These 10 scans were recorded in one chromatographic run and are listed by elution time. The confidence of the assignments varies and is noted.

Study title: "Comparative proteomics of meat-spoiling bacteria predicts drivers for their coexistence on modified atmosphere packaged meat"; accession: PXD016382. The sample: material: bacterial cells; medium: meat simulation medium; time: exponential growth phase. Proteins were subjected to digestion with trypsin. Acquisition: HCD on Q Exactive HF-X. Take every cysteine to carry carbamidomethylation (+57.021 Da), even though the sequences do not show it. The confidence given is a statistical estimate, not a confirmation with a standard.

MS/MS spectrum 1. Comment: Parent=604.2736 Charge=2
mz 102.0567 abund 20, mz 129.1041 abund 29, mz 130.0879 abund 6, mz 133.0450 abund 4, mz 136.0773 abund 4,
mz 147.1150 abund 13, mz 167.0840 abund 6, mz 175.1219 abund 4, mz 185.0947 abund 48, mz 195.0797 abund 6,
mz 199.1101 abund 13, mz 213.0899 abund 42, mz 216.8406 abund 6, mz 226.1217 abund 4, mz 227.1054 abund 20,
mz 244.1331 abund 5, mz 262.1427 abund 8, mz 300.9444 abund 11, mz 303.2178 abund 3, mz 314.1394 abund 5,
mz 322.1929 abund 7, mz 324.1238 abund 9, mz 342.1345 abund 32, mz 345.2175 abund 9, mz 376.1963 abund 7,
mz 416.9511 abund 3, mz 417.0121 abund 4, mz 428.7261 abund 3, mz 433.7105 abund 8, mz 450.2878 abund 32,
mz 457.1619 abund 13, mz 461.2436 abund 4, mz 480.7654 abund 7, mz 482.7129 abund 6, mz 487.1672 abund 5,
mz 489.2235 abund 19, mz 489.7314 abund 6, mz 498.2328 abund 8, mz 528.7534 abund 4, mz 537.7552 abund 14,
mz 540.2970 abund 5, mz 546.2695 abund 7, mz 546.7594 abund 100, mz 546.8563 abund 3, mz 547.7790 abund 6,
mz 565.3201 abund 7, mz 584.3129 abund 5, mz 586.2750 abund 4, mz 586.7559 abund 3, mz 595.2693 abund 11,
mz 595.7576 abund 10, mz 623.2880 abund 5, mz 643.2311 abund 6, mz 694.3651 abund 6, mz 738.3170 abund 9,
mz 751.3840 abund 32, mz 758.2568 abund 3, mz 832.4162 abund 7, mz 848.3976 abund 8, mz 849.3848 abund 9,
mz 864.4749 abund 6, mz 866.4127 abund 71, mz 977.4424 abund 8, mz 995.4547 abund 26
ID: DPEN[Deamidated]GEDFRK - high, 99%
Precursor mass error: +14.4 ppm
Matched intensity: 79%
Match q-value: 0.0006
Species: Carnobacterium maltaromaticum
Measured neutral mass: 1206.533 Da
Ion assignments: [(147.1150, "y1"), (303.2178, "y2"), (450.2878, "y3"), (565.3201, "y4"), (694.3651, "y5"), (751.3840, "y6"), (376.1963, "y6++"), (866.4127, "y7"), (433.7105, "y7++"), (995.4547, "y8"), (498.2328, "y8++"), (546.7594, "y9++"), (213.0899, "b2"), (342.1345, "b3"), (457.1619, "b4"), (643.2311, "b6"), (758.2568, "b7"), (129.1041, "y1-H2O"), (130.0879, "y1-NH3"), (848.3976, "y7-H2O"), (849.3848, "y7-NH3"), (977.4424, "y8-H2O"), (489.2235, "y8-H2O++"), (537.7552, "y9-H2O++"), (195.0797, "b2-H2O"), (324.1238, "b3-H2O"), (185.0947, "a2"), (314.1394, "a3"), (595.2693, "p-H2O++"), (595.7576, "p-NH3++"), (199.1101, "internal PE-CO"), (227.1054, "internal PE"), (102.0567, "imm. E")]

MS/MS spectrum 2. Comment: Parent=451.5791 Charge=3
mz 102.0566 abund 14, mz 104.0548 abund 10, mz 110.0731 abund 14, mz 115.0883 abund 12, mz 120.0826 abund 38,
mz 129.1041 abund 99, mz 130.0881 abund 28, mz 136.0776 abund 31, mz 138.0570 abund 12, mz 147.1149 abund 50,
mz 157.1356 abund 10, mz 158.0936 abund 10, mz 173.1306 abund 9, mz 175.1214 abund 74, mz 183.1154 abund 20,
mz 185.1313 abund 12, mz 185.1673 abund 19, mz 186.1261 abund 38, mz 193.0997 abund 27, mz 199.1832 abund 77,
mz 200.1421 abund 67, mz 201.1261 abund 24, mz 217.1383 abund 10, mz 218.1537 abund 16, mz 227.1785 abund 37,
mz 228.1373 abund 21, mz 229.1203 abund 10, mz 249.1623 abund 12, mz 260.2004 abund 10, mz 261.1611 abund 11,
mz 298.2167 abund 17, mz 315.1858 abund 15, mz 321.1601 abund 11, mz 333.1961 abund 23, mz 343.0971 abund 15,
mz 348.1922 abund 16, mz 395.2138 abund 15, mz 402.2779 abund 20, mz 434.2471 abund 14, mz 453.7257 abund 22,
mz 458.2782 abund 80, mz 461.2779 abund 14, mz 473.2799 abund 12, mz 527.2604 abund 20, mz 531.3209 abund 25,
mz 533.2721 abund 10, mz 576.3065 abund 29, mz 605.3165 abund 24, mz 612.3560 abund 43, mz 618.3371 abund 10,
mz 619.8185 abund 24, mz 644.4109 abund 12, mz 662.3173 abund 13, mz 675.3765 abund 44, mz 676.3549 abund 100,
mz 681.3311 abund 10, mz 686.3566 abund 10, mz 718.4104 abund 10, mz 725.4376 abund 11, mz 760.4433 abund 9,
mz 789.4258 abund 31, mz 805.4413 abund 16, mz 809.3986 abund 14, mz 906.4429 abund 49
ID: IGKFPFEDRDK with an M+1 precursor - high, 99%
Matched intensity: 23%
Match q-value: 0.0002
Species: Carnobacterium maltaromaticum
Measured neutral mass: 1351.715 Da (M+1 peak)
Ion assignments: [(147.1149, "y1"), (533.2721, "y4"), (662.3173, "y5"), (906.4429, "y7"), (453.7257, "y7++"), (527.2604, "y8++"), (619.8185, "y10++"), (129.1041, "y1-H2O"), (130.0881, "y1-NH3"), (102.0566, "imm. E"), (120.0826, "imm. F")]

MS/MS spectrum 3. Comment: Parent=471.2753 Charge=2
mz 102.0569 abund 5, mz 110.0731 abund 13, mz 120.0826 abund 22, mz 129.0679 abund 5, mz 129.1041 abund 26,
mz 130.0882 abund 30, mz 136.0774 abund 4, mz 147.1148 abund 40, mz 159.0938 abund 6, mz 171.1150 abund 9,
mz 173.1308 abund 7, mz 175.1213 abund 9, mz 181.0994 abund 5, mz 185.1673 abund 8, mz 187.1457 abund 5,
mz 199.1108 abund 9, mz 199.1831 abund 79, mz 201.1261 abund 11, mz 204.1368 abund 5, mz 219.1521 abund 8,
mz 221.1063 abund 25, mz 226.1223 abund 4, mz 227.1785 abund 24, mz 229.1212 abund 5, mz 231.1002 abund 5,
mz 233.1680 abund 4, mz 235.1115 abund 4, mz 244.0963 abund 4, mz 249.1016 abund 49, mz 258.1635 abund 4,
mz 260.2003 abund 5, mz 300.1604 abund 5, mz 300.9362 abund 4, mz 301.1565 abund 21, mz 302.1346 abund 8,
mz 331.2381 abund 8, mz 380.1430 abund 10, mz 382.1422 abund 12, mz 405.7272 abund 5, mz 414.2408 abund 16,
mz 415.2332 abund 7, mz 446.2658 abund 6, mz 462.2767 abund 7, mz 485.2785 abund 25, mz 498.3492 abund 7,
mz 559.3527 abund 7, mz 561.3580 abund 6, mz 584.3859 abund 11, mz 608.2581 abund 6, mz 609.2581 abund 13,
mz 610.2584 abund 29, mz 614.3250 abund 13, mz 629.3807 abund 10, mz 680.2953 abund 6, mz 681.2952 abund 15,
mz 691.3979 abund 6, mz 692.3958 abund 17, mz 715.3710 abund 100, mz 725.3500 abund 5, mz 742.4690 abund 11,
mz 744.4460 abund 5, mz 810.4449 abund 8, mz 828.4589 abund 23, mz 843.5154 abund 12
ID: LLTEALGD[Dehydrated]K - fairly high, 90%
Precursor mass error: +13.9 ppm
Matched intensity: 50%
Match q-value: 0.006
Species: Carnobacterium maltaromaticum
Measured neutral mass: 940.536 Da
Ion assignments: [(147.1148, "y1"), (301.1565, "y3"), (414.2408, "y4"), (485.2785, "y5"), (614.3250, "y6"), (715.3710, "y7"), (828.4589, "y8"), (227.1785, "b2"), (129.1041, "y1-H2O"), (130.0882, "y1-NH3"), (226.1223, "y2-H2O"), (199.1108, "y4-NH3++"), (810.4449, "y8-H2O"), (405.7272, "y8-H2O++"), (199.1831, "a2"), (171.1150, "internal LG"), (231.1002, "internal TE"), (102.0569, "imm. E")]

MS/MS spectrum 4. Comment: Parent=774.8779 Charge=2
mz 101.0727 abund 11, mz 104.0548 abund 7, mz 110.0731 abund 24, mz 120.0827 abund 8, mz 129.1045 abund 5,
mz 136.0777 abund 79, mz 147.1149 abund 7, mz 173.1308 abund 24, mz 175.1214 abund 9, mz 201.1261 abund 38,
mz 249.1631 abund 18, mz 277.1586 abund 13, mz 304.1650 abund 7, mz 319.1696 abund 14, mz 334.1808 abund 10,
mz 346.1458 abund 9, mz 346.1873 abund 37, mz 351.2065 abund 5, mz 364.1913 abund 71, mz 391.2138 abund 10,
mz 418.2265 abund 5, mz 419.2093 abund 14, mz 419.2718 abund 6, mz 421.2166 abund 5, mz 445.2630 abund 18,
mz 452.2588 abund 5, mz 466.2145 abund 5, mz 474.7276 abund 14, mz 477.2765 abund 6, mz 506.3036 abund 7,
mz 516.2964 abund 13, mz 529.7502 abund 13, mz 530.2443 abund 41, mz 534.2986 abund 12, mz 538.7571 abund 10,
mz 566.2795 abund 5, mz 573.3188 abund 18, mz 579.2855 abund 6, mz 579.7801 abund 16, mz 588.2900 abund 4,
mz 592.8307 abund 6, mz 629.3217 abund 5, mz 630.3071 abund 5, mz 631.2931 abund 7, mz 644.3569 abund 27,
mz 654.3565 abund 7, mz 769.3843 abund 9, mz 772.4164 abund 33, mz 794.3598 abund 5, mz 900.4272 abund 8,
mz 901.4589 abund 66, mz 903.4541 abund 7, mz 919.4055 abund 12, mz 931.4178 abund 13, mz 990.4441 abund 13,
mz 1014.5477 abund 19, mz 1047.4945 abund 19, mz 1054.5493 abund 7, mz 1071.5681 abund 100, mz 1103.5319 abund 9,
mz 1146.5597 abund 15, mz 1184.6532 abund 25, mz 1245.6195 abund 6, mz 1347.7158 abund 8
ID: VDMVIAGMNPTDER with an M+1 precursor - medium, 75%
Measured neutral mass: 1547.741 Da (M+1 peak)
Ion assignments: [(175.1214, "y1"), (304.1650, "y2"), (919.4055, "y8"), (990.4441, "y9"), (1103.5319, "y10"), (346.1458, "b3"), (104.0548, "imm. M")]

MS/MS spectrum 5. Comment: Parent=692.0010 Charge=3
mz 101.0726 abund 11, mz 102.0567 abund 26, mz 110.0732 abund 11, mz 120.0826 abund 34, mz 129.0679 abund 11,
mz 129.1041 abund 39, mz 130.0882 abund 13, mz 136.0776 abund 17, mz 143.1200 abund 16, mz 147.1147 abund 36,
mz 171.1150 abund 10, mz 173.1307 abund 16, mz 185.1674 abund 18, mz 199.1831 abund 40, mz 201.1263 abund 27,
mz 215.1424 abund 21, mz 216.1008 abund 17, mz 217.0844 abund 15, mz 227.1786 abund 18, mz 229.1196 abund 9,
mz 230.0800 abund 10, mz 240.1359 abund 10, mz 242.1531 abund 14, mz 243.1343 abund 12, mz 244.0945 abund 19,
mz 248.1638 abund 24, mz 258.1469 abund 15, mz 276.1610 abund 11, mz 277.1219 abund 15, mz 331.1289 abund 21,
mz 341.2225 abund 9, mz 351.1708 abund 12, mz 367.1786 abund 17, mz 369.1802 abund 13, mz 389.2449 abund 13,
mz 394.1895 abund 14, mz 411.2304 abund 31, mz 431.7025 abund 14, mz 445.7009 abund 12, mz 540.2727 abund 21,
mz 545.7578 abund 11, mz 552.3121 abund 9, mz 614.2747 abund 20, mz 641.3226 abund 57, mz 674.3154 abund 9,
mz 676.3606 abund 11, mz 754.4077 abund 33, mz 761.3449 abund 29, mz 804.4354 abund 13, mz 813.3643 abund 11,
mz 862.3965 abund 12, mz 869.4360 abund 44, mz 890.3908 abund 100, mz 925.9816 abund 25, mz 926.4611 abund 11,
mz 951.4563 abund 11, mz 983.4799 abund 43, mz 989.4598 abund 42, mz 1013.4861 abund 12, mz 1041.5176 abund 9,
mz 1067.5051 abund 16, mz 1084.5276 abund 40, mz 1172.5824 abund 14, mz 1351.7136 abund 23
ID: GAGAHGYFEVTNDLTEYTK with an M+1 precursor - high, 99%
Matched intensity: 67%
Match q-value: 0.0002
Species: Carnobacterium maltaromaticum
Measured neutral mass: 2072.981 Da (M+1 peak)
Ion assignments: [(147.1147, "y1"), (248.1638, "y2"), (411.2304, "y3"), (540.2727, "y4"), (641.3226, "y5"), (754.4077, "y6"), (869.4360, "y7"), (983.4799, "y8"), (1084.5276, "y9"), (129.0679, "b2"), (394.1895, "b5"), (614.2747, "b7"), (761.3449, "b8"), (890.3908, "b9"), (445.7009, "b9++"), (989.4598, "b10"), (545.7578, "b11++"), (129.1041, "y1-H2O"), (130.0882, "y1-NH3"), (1067.5051, "y9-NH3"), (101.0726, "a2"), (862.3965, "a9"), (173.1307, "internal VT-CO"), (201.1263, "internal VT"), (215.1424, "internal LT"), (216.1008, "internal TN"), (229.1196, "internal EV"), (230.0800, "internal ND"), (277.1219, "internal FE"), (331.1289, "internal TND"), (102.0567, "imm. E"), (110.0732, "imm. H"), (120.0826, "imm. F"), (136.0776, "imm. Y")]

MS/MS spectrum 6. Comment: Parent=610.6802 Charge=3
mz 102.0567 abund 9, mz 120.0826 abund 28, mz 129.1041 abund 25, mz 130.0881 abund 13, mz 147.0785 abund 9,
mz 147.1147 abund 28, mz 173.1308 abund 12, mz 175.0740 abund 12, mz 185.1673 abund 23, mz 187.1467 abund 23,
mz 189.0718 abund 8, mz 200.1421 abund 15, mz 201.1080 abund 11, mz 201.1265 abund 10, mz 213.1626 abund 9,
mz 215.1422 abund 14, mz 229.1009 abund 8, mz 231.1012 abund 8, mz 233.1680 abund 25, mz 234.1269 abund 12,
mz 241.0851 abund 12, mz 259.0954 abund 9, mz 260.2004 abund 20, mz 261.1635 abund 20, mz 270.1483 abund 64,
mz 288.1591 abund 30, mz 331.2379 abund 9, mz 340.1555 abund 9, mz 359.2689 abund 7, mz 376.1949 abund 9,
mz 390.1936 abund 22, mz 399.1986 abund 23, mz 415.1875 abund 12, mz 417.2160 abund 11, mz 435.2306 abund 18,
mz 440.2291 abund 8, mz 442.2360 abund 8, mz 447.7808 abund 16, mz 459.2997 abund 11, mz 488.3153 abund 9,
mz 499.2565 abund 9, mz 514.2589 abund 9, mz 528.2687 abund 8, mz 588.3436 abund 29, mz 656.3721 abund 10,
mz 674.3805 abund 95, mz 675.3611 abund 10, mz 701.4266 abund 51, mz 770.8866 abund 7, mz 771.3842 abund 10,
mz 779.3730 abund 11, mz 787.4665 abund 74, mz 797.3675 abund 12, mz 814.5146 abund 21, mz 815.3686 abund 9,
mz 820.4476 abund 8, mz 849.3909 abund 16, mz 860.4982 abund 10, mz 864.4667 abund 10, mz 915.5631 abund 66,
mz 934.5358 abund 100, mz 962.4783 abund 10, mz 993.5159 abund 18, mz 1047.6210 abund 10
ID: EEVKNNTVTLLEQAIK with an M+1 precursor - fairly high, 95%
Matched intensity: 29%
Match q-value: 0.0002
Species: Carnobacterium maltaromaticum
Measured neutral mass: 1829.019 Da (M+1 peak)
Ion assignments: [(147.1147, "y1"), (260.2004, "y2"), (331.2379, "y3"), (459.2997, "y4"), (588.3436, "y5"), (701.4266, "y6"), (814.5146, "y7"), (915.5631, "y8"), (259.0954, "b2"), (129.1041, "y1-H2O"), (130.0881, "y1-NH3"), (241.0851, "b2-H2O"), (340.1555, "b3-H2O"), (399.1986, "b7-H2O++"), (499.2565, "b9-H2O++"), (102.0567, "a1"), (231.1012, "a2"), (442.2360, "internal LEQA")]

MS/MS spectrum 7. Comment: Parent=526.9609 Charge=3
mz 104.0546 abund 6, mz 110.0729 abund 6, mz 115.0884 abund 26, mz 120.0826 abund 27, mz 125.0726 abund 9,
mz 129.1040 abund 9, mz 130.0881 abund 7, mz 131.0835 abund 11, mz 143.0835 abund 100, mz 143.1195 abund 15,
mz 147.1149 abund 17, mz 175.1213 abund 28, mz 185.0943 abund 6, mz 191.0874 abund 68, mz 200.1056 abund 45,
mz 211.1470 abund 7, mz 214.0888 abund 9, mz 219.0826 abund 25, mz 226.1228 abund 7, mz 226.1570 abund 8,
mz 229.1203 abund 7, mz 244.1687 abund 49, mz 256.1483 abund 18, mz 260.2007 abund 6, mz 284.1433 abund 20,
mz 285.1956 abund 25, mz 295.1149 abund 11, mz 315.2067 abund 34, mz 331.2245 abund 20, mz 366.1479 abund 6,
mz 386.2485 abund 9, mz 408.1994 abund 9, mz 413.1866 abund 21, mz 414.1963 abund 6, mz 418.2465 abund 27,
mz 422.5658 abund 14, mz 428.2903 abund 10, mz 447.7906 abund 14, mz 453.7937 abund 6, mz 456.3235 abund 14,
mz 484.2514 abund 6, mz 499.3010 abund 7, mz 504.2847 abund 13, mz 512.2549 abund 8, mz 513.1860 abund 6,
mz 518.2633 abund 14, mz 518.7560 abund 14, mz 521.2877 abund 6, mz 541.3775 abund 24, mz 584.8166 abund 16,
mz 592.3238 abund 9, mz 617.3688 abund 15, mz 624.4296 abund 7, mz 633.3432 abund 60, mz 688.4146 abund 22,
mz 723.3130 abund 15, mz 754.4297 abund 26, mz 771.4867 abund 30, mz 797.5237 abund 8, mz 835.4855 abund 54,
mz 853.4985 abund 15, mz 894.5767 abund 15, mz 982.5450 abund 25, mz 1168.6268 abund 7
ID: AAGLPWEVHLTLDR with an M+1 precursor - high, 99%
Matched intensity: 42%
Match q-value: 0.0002
Species: Carnobacterium maltaromaticum
Measured neutral mass: 1577.861 Da (M+1 peak)
Ion assignments: [(175.1213, "y1"), (504.2847, "y4"), (617.3688, "y5"), (754.4297, "y6"), (853.4985, "y7"), (982.5450, "y8"), (1168.6268, "y9"), (584.8166, "y9++"), (633.3432, "y10++"), (143.0835, "b2"), (200.1056, "b3"), (835.4855, "y7-H2O"), (418.2465, "y7-H2O++"), (125.0726, "b2-H2O"), (115.0884, "a2"), (413.1866, "internal PWE"), (512.2549, "internal PWEV"), (110.0729, "imm. H")]

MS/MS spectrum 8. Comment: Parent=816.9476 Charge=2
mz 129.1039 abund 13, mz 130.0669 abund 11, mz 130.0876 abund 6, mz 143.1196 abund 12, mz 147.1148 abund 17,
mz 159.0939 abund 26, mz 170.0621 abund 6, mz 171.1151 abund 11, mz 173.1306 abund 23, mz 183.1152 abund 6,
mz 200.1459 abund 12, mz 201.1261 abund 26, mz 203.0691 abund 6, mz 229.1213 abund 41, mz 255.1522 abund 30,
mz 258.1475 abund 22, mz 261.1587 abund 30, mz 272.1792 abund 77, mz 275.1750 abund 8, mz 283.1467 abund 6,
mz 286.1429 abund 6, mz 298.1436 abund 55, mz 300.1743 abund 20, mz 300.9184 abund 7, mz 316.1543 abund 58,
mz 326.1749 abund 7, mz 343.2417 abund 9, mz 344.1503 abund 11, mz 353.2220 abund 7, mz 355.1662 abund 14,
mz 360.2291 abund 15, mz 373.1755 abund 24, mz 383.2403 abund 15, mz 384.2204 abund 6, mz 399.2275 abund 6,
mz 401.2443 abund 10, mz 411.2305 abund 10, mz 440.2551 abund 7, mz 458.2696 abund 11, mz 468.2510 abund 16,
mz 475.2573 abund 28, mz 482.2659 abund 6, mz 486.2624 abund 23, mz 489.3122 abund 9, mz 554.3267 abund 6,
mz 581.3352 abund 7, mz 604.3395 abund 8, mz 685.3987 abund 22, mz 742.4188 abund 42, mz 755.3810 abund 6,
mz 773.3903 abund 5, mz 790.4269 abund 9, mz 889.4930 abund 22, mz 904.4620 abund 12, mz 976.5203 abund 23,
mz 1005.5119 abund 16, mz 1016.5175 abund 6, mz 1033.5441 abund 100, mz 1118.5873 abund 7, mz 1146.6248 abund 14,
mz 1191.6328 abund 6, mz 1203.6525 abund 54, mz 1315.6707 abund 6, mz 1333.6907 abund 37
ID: LDSIGIGSFGPIDVNK with an M+1 precursor - high, 99%
Matched intensity: 61%
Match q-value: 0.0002
Species: Carnobacterium maltaromaticum
Measured neutral mass: 1631.881 Da (M+1 peak)
Ion assignments: [(147.1148, "y1"), (261.1587, "y2"), (360.2291, "y3"), (475.2573, "y4"), (685.3987, "y6"), (742.4188, "y7"), (889.4930, "y8"), (976.5203, "y9"), (1033.5441, "y10"), (1146.6248, "y11"), (1203.6525, "y12"), (229.1213, "b2"), (316.1543, "b3"), (486.2624, "b5"), (129.1039, "y1-H2O"), (130.0876, "y1-NH3"), (1016.5175, "y10-NH3"), (298.1436, "b3-H2O"), (411.2305, "b4-H2O"), (468.2510, "b5-H2O"), (581.3352, "b6-H2O"), (201.1261, "a2"), (458.2696, "a5"), (143.1196, "internal IG-CO"), (171.1151, "internal IG"), (203.0691, "internal DS"), (258.1475, "internal SIG"), (326.1749, "internal PID"), (373.1755, "internal DSIG")]

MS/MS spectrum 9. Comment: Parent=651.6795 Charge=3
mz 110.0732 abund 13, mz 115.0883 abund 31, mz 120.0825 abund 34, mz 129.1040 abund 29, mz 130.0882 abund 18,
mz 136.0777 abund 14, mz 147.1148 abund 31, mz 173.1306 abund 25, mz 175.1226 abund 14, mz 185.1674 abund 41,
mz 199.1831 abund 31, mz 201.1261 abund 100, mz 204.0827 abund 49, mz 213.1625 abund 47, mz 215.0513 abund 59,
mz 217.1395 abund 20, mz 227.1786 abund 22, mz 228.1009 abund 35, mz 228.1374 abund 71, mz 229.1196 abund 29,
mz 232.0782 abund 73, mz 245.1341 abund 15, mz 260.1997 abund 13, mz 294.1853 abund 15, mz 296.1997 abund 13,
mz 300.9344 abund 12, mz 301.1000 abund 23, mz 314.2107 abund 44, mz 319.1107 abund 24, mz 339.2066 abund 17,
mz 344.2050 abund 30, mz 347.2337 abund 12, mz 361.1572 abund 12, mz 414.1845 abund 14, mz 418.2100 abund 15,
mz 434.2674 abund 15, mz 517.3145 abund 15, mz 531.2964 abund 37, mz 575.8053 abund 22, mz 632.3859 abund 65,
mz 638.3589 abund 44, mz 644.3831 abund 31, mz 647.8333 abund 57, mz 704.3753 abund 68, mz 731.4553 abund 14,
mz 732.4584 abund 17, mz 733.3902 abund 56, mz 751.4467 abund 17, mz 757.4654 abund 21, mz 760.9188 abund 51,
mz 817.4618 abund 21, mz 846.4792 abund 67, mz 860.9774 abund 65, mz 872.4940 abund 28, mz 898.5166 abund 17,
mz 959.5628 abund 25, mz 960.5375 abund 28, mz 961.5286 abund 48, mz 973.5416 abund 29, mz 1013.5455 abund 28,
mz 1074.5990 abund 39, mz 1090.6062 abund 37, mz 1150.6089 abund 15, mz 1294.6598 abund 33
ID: ACSLLIGSHDFIGFSSLK with an M+1 precursor - high, 99%
Matched intensity: 42%
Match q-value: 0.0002
Species: Carnobacterium maltaromaticum
Measured neutral mass: 1952.017 Da (M+1 peak)
Ion assignments: [(147.1148, "y1"), (260.1997, "y2"), (347.2337, "y3"), (434.2674, "y4"), (638.3589, "y6"), (751.4467, "y7"), (898.5166, "y8"), (1013.5455, "y9"), (1150.6089, "y10"), (575.8053, "y10++"), (1294.6598, "y12"), (647.8333, "y12++"), (704.3753, "y13++"), (760.9188, "y14++"), (817.4618, "y15++"), (860.9774, "y16++"), (232.0782, "b2"), (319.1107, "b3"), (129.1040, "y1-H2O"), (130.0882, "y1-NH3"), (301.1000, "b3-H2O"), (414.1845, "b4-H2O"), (204.0827, "a2"), (296.1997, "internal SLL-H2O"), (314.2107, "internal SLL"), (361.1572, "internal CSL"), (110.0732, "imm. H"), (120.0825, "imm. F")]

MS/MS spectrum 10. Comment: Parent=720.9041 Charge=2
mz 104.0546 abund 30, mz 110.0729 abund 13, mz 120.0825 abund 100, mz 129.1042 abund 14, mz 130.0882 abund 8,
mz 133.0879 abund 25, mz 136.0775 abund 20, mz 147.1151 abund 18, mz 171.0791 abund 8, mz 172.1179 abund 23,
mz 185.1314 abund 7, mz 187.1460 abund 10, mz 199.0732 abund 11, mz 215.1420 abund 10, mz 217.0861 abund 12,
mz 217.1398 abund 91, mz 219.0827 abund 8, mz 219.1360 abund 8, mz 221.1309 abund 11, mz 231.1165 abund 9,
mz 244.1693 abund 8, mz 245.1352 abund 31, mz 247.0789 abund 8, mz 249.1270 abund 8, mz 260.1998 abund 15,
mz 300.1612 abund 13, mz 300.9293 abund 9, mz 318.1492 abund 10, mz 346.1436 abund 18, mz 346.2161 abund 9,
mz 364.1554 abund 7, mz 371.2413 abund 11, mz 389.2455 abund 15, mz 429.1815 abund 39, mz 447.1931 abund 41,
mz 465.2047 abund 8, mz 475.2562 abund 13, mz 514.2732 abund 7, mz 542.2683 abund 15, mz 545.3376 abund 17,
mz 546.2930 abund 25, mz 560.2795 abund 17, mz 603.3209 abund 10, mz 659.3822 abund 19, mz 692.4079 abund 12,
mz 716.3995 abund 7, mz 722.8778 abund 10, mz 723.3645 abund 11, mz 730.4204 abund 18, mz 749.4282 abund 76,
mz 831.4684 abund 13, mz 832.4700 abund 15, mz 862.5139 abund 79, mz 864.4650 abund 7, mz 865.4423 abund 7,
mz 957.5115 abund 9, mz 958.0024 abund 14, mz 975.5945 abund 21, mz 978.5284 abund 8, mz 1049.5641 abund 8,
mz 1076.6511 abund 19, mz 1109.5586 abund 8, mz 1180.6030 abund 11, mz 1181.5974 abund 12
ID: ESFTILGFGVELK with an M+1 precursor - high, 99%
Matched intensity: 49%
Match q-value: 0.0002
Species: Carnobacterium maltaromaticum
Measured neutral mass: 1439.794 Da (M+1 peak)
Ion assignments: [(147.1151, "y1"), (260.1998, "y2"), (389.2455, "y3"), (545.3376, "y5"), (692.4079, "y6"), (749.4282, "y7"), (862.5139, "y8"), (975.5945, "y9"), (1076.6511, "y10"), (217.0861, "b2"), (364.1554, "b3"), (465.2047, "b4"), (1180.6030, "b11"), (129.1042, "y1-H2O"), (130.0882, "y1-NH3"), (199.0732, "b2-H2O"), (346.1436, "b3-H2O"), (447.1931, "b4-H2O"), (560.2795, "b5-H2O"), (187.1460, "internal TI-CO"), (215.1420, "internal TI"), (221.1309, "internal FT-CO"), (231.1165, "internal FT-H2O"), (249.1270, "internal FT"), (120.0825, "imm. F"), (1181.5974, "b11 M+1")]